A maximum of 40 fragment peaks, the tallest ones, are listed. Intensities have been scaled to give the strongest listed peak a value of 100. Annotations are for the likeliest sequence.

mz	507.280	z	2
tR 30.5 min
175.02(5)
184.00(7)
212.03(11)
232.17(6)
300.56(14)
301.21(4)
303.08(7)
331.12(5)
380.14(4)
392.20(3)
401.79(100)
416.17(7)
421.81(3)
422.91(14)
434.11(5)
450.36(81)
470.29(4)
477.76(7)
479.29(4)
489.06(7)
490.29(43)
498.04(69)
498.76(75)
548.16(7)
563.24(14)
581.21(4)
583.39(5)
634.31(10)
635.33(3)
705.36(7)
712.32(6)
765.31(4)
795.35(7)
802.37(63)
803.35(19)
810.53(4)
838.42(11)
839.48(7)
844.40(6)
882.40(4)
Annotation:
- 175.02: y1
- 232.17: y2
- 303.08: y3
- 416.17: y4
- 563.24: y5
- 634.31: y6
- 705.36: y7
- 802.37: y8
- 401.79: y8^2
- 450.36: y9^2
- 212.03: b2
- 380.14: b4
- 882.40: y9-NH3
- 434.11: b5-NH3
- 581.21: b6-NH3
- 765.31: b8-NH3
- 184.00: a2
- 498.04: prec-H2O^2
- 635.33: y6+i
- 803.35: y8+i
Top hit: NPPAAFLAGR
Posterior probability: 0.99
Modifications: none
Formula: C46H72N14O12
Cleavages seen: 9 of 9
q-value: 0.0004
Neutral mass: 1012.545 Da
Order taken from the database: none

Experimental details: Experimental condition: run type: standard; material: synthetic tryptic peptide pool. Acquisition: CID on Orbitrap Fusion ETD. Expect fragment mass errors of up to 0.5 m/z. Origin: chemical peptide synthesis.